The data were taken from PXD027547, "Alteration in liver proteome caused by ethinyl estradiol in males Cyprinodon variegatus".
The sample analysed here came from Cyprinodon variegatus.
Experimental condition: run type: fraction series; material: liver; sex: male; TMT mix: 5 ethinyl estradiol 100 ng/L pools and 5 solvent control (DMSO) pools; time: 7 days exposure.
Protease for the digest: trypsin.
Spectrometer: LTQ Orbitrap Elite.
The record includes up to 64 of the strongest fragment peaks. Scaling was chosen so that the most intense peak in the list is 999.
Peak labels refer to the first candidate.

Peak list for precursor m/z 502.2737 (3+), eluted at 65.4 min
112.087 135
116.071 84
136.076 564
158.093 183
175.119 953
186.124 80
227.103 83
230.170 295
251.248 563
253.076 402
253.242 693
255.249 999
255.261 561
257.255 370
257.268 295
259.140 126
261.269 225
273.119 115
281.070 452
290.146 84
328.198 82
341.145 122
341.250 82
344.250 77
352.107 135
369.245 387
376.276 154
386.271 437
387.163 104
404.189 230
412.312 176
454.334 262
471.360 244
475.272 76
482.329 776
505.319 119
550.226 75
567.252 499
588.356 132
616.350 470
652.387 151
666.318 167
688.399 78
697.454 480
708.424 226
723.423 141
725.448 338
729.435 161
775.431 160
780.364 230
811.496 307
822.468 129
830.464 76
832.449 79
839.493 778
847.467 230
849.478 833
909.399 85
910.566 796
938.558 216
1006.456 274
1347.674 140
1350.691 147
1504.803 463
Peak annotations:
112.087  Imm-R-NH3
136.076  Imm-Y
158.093  y1-NH3
175.119  y1
230.170  cleaved tag
273.119  y2-NH3
290.146  y2
341.145  int PEN
386.271  b1
387.163  y3-NH3
404.189  y3
471.360  a2
482.329  b2-NH3
550.226  y4-NH3
567.252  y4
666.318  y5
697.454  a4
708.424  b4-NH3
725.448  b4
780.364  y6
811.496  a5
822.468  b5-NH3
839.493  b5
909.399  y7
910.566  a6
938.558  b6
1006.456  y8
1504.803  parent
Candidate: (tmt)-RLPENVYNDR 0.99
Molecular formula: C62[13C]4H106N19[15N]O20
Monoisotopic mass: 1503.7997 Da
Precursor error: -0.3 ppm
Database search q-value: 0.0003
Measured neutral mass: 1503.799 Da
Residues whose order the peaks leave open: none